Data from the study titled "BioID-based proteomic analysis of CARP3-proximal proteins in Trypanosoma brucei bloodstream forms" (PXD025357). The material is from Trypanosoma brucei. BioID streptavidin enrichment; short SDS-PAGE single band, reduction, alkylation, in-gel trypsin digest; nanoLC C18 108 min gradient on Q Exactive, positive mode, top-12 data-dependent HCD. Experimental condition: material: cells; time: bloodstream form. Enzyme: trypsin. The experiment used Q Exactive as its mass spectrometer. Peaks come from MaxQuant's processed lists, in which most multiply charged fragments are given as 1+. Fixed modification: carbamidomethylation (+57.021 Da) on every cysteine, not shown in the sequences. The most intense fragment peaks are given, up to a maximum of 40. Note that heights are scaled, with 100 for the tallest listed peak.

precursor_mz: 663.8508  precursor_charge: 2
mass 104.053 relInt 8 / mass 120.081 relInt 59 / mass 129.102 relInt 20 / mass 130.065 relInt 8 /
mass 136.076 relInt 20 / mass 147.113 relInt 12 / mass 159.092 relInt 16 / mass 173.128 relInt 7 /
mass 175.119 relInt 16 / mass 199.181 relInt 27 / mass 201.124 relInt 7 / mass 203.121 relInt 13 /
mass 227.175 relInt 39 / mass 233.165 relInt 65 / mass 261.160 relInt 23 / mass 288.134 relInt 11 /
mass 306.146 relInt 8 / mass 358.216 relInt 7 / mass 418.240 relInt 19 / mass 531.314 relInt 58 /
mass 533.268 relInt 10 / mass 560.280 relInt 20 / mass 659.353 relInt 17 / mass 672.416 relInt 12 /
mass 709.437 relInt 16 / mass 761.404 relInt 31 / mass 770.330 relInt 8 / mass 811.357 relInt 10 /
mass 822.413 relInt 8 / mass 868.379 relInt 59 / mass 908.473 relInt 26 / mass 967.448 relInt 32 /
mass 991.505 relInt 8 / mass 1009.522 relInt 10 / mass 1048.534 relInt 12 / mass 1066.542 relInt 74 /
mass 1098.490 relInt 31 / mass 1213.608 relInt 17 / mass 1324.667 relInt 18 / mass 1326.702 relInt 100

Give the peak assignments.
147.113  y1 +K
531.314  y5
761.404  y7 +TE
908.473  y8 +F
1009.522  y9 +T
1066.542  y10 +G
1213.608  y11 +F
261.160  b2 +IF
129.102  y1-H2O
991.505  y9-H2O
1048.534  y10-H2O
233.165  a2
1326.702  parent
173.128  internal-TV-CO
201.124  internal-TV
288.134  internal-FGT-H2O
306.146  internal-FGT
120.081  imm F

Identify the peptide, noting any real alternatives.
1) IFGTFTEPSTVK [high]

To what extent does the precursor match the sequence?
The m/z calculates to 663.8506, so the error is +0.2 ppm.